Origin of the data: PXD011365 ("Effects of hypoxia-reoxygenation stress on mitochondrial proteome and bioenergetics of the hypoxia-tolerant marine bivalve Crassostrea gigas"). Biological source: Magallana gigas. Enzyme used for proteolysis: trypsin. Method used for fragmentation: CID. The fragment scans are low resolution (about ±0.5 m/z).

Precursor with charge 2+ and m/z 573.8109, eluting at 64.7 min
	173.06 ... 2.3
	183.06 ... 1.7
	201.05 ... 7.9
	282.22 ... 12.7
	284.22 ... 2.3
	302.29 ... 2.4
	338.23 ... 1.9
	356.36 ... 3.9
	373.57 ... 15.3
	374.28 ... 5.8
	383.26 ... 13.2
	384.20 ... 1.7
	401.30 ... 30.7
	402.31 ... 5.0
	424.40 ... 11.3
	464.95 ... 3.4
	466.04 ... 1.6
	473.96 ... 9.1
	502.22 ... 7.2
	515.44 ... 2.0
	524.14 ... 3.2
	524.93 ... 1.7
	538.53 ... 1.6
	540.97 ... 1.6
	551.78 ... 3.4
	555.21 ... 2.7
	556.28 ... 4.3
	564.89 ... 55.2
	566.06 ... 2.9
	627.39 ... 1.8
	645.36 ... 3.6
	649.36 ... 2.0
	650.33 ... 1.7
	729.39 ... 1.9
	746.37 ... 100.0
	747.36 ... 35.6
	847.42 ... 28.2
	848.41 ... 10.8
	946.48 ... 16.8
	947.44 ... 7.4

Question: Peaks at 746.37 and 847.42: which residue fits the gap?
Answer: Gap of 101.05 observed, consistent with residue mass 101.05 for threonine (T).

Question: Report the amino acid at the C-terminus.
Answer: R = arginine.

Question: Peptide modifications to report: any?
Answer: No modification to report.

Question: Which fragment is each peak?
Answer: 173.06 (a2), 183.06 (b2-H2O), 201.05 (b2), 282.22 (b3-H2O), 373.57 (y6^2+), 383.26 (b4-H2O), 384.20 (b4-H2O 13C), 401.30 (b4), 402.31 (b4 13C), 424.40 (y7^2+), 473.96 (y8^2+), 502.22 (y4), 515.44 (y9-H2O^2+), 564.89 (prec-H2O^2+), 627.39 (b6-H2O), 645.36 (b6), 746.37 (y6), 747.36 (y6 13C), 847.42 (y7), 848.41 (y7 13C), 946.48 (y8), 947.44 (y8 13C)

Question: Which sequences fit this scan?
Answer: {"VTVTPFPTER": "near certain"}

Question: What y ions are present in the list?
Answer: y4, y6, y7 and y8.

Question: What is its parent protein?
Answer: Neural cell adhesion molecule 1 (CGI_10021644, K1R7L4), residues 552 to 561.

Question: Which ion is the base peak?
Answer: m/z 746.37 is assigned as y6, that is, the last 6 residues (PFPTER), charge 1+.

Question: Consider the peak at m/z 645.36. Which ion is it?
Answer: That's b6 at m/z 645.36, in other words the first 6 residues (VTVTPF), charge 1+.